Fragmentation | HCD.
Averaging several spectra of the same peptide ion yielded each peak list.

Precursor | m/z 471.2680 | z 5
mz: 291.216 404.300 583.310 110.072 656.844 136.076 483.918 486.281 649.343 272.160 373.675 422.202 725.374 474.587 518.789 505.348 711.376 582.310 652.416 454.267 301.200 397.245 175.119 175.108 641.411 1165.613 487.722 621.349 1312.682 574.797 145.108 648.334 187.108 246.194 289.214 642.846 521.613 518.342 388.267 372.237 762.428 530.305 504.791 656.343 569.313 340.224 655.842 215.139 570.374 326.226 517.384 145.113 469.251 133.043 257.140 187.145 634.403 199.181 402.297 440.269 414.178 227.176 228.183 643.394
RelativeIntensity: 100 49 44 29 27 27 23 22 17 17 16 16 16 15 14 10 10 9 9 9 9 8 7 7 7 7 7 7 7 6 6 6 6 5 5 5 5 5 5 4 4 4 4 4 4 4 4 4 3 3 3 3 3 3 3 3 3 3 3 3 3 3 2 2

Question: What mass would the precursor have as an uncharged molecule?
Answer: 2351.304 Da = 5 × (m/z − 1.00728).

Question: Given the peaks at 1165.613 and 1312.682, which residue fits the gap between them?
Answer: A gap of 147.069 fits phenylalanine (F), residue mass 147.068.

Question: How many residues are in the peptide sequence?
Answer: Number of residues: 15.

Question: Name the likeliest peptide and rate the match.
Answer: [+144.1021]-K[+144.1021]VYNNEEFHILC[+57.0215]LLK[+144.1021]
Confidence: 99%

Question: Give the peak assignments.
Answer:
y1: 291.216
y2: 404.300
y3: 517.384
b3²⁺: 340.224
b4²⁺: 397.245
b5²⁺: 454.267
b6²⁺: 518.789
b7: 1165.613
b7²⁺: 583.310
b8: 1312.682
b8²⁺: 656.844
b9²⁺: 725.374
b9³⁺: 483.918
b10³⁺: 521.613
b7-NH3²⁺: 574.797
b8-NH3²⁺: 648.334
internal-IL-CO: 199.181
internal-IL: 227.176
internal-EFH: 414.178
immonium H: 110.072
immonium C(cam): 133.043
immonium Y: 136.076
whole tag: 145.108

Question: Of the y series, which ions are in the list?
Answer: y1, y2 and y3.

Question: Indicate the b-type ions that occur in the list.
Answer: b3, b4, b5, b6, b7, b8, b9 and b10.